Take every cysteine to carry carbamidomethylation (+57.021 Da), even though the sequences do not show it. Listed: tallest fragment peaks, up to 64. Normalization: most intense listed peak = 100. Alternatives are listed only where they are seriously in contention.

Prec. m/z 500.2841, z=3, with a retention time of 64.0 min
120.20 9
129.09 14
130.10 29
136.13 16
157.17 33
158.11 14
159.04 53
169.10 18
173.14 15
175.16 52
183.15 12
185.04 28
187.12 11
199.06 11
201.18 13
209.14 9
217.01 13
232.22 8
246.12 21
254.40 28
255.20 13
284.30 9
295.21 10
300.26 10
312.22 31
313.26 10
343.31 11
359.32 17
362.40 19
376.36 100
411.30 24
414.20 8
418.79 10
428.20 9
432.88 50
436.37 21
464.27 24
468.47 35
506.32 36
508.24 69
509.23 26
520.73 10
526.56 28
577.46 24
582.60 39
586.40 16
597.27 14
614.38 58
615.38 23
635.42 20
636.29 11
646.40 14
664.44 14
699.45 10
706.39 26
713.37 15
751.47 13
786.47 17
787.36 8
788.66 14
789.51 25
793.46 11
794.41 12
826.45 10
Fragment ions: y1 +R 175.16, y2 +A 246.12, y3 +L 359.32, y4 +F 506.32, y5 +E 635.42, y6 +A 706.39, b4 464.27, b5 +L 577.46, b6 +S 664.44, b7 +E 793.46, b8++ +A 432.88, y1-H2O 157.17, b6-H2O 646.40, a1 129.09, a4 436.37, immonium F 120.20
Best hit: RPPILSEAEFLAR [0.99]
PTMs: none
Chemical formula: C68H111N19O19
Calculated monoisotopic mass: 1497.8304 Da
Matched intensity: 28%
Cleavages seen: 9 of 12
Neutral mass: 1497.830 Da

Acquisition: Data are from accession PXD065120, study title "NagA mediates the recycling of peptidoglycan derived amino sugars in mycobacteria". This one is from Mycolicibacterium smegmatis. Experimental condition: material: whole cells; medium: Middlebrook 7H9; time: mid-exponential phase (OD600 0.8); genotype: nagA deletion mutant. The protease used was trypsin. Acquisition was done on Orbitrap Fusion. Low-resolution MS/MS; allow 0.5 m/z on fragment masses.